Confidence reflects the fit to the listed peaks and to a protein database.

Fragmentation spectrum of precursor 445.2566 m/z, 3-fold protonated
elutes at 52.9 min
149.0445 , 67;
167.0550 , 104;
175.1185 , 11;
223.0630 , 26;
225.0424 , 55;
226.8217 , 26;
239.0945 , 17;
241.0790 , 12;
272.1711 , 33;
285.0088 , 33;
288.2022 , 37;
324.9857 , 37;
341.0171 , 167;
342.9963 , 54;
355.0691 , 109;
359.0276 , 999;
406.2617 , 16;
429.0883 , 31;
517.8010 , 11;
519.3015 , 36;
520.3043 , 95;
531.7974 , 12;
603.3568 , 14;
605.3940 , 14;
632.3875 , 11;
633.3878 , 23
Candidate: [+304.2071]-FDRLPEPR
Confidence: 0.90
Lower-ranked matches: none in contention
Modifications: a TMTpro tag on the N-terminus; Theoretical neutral mass: 1332.7475 Da; Precursor error: +0.4 ppm; Matched intensity: 3%; Bonds covered: 2 of 7; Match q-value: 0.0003; Precursor neutral mass: 1332.748 Da; Residues whose order the peaks leave open: F1-E6
Annotation:
- 175.1185: y1
- 272.1711: y2
- 531.7974: b6++

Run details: The peptides result from digestion with trypsin. The mass spectrometer used for acquisition was Orbitrap Fusion Lumos.